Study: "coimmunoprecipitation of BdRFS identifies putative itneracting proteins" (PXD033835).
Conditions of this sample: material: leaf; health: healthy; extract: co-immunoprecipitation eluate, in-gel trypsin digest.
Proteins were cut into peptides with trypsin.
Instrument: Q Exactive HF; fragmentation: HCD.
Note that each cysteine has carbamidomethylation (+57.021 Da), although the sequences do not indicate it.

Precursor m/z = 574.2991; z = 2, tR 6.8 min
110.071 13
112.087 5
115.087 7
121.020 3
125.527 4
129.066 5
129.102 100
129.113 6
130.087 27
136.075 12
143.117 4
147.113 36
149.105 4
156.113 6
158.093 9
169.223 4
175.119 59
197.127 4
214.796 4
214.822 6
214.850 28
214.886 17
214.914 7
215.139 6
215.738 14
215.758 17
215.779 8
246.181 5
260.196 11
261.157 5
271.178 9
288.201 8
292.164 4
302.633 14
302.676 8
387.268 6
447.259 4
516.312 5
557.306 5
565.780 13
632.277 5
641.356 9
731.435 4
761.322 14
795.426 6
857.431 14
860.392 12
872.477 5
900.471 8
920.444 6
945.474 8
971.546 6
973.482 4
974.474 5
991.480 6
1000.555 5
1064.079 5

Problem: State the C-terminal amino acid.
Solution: Arginine, symbol R.

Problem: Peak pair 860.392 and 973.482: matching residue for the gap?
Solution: The peaks are 113.090 apart, matching leucine or isoleucine (L/I) with residue mass 113.084.

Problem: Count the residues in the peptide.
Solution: 10 residues in total.

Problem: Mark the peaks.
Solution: immonium R-17 112.087, a1 129.113, y1-17 158.093, y1 175.119, y2-17 271.178, y2 288.201, y3 387.268, y4 516.312, precursor-17^2 565.780, b6 632.277, b7 761.322, b8 860.392, y8 920.444, a9 945.474, b9 973.482, y9-17 974.474, y9 991.480

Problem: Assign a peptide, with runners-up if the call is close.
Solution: RAGSMEEVLR (99%)

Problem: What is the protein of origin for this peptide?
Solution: glycerate dehydrogenase (BRADI_3g00330v3, A0A0Q3J335), residues 226 to 235.

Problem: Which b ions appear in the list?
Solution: b6, b7, b8 and b9.